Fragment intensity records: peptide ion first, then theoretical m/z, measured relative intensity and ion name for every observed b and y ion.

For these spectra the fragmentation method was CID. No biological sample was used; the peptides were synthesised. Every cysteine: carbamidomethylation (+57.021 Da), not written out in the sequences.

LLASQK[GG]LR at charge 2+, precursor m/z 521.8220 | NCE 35
  175.119   7 y1
  227.175   33 b2
  288.203   15 y2
  298.213   11 b3
  329.703   3 y4^2
  373.219   6 y5^2
  385.245   4 b4
  408.738   67 y6^2
  465.280   30 y7^2
  513.303   24 b5
  530.341   23 y3
  658.399   19 y4
  745.432   46 y5
  755.441   8 b6
  816.469   100 y6
  868.525   11 b7
  929.553   3 y7

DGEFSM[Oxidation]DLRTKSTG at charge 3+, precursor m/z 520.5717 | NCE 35
  173.056   4 b2
  177.087   3 y2
  302.098   17 b3
  325.185   3 y6^2
  381.727   23 y7^2
  392.214   1 y4
  439.241   7 y8^2
  449.167   9 b4
  493.262   9 y5
  512.758   19 y9^2
  534.227   1 b9^2
  536.199   2 b5
  556.274   53 y10^2
  584.751   3 b10^2
  629.808   100 y11^2
  648.798   5 b11^2
  649.363   2 y6
  683.234   2 b6
  694.330   20 y12^2
  722.840   6 y13^2
  762.447   1 y7
  798.261   5 b7

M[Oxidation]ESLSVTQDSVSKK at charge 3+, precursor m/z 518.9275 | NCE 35
  277.085   11 b2
  362.240   2 y3
  364.117   2 b3
  396.217   4 y7^2
  446.740   22 y8^2
  461.308   7 y4
  477.201   15 b4
  496.275   15 y9^2
  539.791   33 y10^2
  548.340   7 y5
  596.333   20 y11^2
  639.849   100 y12^2
  663.367   11 y6
  704.835   22 b13^2
  791.426   4 y7
  892.473   2 y8

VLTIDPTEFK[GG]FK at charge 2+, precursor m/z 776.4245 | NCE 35
  294.181   3 y2
  314.207   10 b3
  427.292   2 b4
  505.769   15 y7^2
  536.319   5 y3
  542.318   18 b5
  563.282   18 y8^2
  619.824   5 y9^2
  639.371   1 b6
  670.348   53 y10^2
  683.388   11 y4
  726.890   8 y11^2
  740.419   1 b7
  812.430   3 y5
  869.461   3 b8
  913.478   4 y6
  1010.531   100 y7
  1125.557   68 y8
  1238.642   13 y9
  1258.668   4 b10
  1339.689   12 y10
  1405.736   3 b11

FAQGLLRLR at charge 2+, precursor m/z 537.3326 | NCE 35
  175.119   53 y1
  219.113   33 b2
  288.203   42 y2
  335.740   7 y5^2
  347.171   15 b3
  364.250   22 y6^2
  393.735   4 b7^2
  404.193   13 b4
  428.280   82 y7^2
  444.304   20 y3
  450.277   5 b8^2
  463.798   62 y8^2
  517.277   13 b5
  557.388   29 y4
  630.361   9 b6
  670.472   11 y5
  727.494   51 y6
  786.462   67 b7
  855.552   13 y7
  899.546   100 b8
  926.589   5 y8

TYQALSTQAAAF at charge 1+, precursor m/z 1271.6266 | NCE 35
  577.298   2 b5
  608.304   1 y6
  664.330   2 b6
  695.336   2 y7
  808.420   2 y8
  879.457   2 y9
  893.436   9 b8
  964.473   27 b9
  1007.516   3 y10
  1035.510   49 b10
  1106.548   100 b11

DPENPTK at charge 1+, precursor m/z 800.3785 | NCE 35
  345.213   6 y3
  456.173   2 b4
  459.256   10 y4
  553.225   3 b5
  588.299   3 y5
  654.273   3 b6
  685.352   100 y6

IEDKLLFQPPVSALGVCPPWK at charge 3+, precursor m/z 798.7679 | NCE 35
  430.245   1 y3
  478.755   2 y8^2
  486.256   1 b4
  527.298   23 y4
  557.789   1 y10^2
  599.340   2 b5
  640.866   7 b11^2
  655.850   2 y12^2
  684.382   7 b12^2
  687.328   20 y5
  704.376   100 y13^2
  712.424   10 b6
  719.901   17 b13^2
  768.406   13 y14^2
  776.443   49 b14^2
  786.397   17 y6
  841.940   5 y15^2
  843.418   71 y7
  854.488   9 b16^2
  859.492   10 b7
  898.482   1 y16^2
  934.503   20 b17^2
  955.024   2 y17^2
  956.502   15 y8
  987.551   50 b8
  1027.539   6 y9
  1076.585   4 y19^2
  1084.604   2 b9
  1114.571   10 y10
  1124.595   3 b20^2
  1280.725   2 b11
  1310.693   1 y12
  1407.745   2 y13

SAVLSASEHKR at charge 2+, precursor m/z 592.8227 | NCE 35
  175.119   11 y1
  258.145   39 b3
  303.214   11 y2
  364.196   7 y6^2
  371.229   14 b4
  407.712   29 y7^2
  440.273   32 y3
  441.719   14 b9^2
  458.261   11 b5
  464.254   61 y8^2
  513.788   46 y9^2
  529.298   21 b6
  549.307   18 y10^2
  569.315   36 y4
  616.330   4 b7
  656.347   39 y5
  727.385   50 y6
  745.373   4 b8
  814.417   100 y7
  882.432   11 b9
  927.501   39 y8
  1010.527   29 b10
  1026.569   4 y9

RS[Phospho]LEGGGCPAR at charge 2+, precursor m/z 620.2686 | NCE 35
  175.119   2 y1
  246.156   6 y2
  324.107   23 b2
  340.642   5 b6^2
  343.209   29 y3
  369.153   8 b7^2
  437.191   2 b3
  449.168   3 b8^2
  458.719   1 y9^2
  497.694   7 b9^2
  503.239   26 y4
  533.213   1 b10^2
  542.218   20 y10^2
  560.261   19 y5
  566.233   43 b4
  674.304   100 y7
  680.276   6 b6
  737.298   6 b7
  803.346   18 y8
  897.328   13 b8
  916.431   43 y9
  994.381   12 b9
  1065.418   15 b10
  1083.429   13 y10